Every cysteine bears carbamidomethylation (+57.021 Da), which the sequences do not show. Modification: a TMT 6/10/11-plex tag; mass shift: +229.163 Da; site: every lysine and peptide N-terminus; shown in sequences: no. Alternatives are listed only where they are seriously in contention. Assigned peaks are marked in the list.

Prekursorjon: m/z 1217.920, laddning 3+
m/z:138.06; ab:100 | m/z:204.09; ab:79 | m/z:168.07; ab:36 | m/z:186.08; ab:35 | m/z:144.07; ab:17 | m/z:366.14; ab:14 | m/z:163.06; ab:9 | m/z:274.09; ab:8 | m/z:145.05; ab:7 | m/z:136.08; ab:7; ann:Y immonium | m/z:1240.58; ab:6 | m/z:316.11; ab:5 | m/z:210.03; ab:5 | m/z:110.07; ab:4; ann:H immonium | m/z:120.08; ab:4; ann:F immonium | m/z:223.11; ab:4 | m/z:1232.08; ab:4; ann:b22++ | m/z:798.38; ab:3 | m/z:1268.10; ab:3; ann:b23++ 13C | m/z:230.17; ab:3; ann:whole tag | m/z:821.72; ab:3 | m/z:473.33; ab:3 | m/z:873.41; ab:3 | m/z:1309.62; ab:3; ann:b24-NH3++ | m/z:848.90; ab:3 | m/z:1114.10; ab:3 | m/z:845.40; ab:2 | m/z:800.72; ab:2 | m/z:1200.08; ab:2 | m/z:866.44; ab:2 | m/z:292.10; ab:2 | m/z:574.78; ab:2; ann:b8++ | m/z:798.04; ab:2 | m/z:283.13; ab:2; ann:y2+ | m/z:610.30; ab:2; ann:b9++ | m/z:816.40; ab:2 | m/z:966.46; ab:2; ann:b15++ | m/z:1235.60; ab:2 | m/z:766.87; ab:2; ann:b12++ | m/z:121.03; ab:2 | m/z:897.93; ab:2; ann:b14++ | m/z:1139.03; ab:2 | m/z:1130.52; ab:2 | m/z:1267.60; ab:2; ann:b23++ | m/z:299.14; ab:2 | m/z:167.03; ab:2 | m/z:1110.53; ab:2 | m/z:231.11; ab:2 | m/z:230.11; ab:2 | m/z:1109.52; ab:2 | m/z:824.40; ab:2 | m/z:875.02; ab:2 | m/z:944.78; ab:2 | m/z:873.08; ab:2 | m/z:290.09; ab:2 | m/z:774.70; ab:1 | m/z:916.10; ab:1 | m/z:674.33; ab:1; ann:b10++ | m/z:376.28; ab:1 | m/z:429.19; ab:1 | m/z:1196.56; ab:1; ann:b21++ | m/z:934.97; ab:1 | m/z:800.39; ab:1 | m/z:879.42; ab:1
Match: RAM[Oxidation]ANCQAAQGQYVHTGSSGAAATQSLFTASYT
ID confidence: probable, 90%
Molecular formula: C150[13C]4H240N45[15N]O53S2
Share of listed intensity explained: 10%
Bonds covered: 10 of 32
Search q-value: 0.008
From protein: Fructose-bisphosphate aldolase B (Aldob, Q91Y97)
Neutral mass: 3650.738 Da
Residues the ladder does not order: R1-A8, G11-Q12, Y13-V14, T16-A21, T24-S31, Y32-T33

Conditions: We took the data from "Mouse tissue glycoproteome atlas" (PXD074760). The material is from Mus musculus. Peptides were generated by digestion with trypsin. Fragmentation by HCD; spectra measured on Orbitrap Exploris 240.